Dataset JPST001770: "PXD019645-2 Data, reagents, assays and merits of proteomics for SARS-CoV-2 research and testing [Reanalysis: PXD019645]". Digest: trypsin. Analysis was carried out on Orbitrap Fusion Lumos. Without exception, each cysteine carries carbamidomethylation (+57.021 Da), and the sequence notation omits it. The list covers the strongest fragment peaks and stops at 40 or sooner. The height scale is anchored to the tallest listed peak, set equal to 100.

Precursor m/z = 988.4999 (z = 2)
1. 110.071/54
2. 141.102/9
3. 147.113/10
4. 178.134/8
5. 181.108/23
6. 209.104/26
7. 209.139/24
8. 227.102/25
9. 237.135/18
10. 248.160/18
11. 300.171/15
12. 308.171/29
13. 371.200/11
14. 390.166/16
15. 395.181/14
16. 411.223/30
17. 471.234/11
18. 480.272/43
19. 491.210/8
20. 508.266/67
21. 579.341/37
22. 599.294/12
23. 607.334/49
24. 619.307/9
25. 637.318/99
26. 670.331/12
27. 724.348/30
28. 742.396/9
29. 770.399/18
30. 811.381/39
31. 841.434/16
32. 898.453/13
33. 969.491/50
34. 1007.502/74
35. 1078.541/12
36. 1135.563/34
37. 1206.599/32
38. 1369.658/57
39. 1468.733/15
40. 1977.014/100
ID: LWAHVYAGAPVSSPEYTK
P(correct): 99%
Modifications: none; Chemical formula: C93H134N22O26; Calculated mass: 1974.9840 Da; Precursor mass error: +0.6 ppm; Cleavages seen: 13 of 17; Residues the ladder does not order: L1-W2, A3-H4, P10-V11, P14-E15
Labelled peaks:
637.318 → y5
1007.502 → y9
508.266 → b4
1369.658 → y13
110.071 → H immonium
969.491 → b9
607.334 → b5
480.272 → a4
811.381 → y7
579.341 → a5
1135.563 → y11
1206.599 → y12
724.348 → y6
411.223 → y3
308.171 → internal-AHV
209.104 → internal-AH
227.102 → internal-PE
209.139 → internal-HV-CO
181.108 → internal-AH-CO
248.160 → y2
770.399 → b6
237.135 → internal-HV
841.434 → b7
390.166 → internal-PEY
1468.733 → y14
300.171 → b2
395.181 → internal-WAH
898.453 → b8
1078.541 → y10
471.234 → internal-AHVY
147.113 → y1
619.307 → y5-H2O
491.210 → internal-PEYT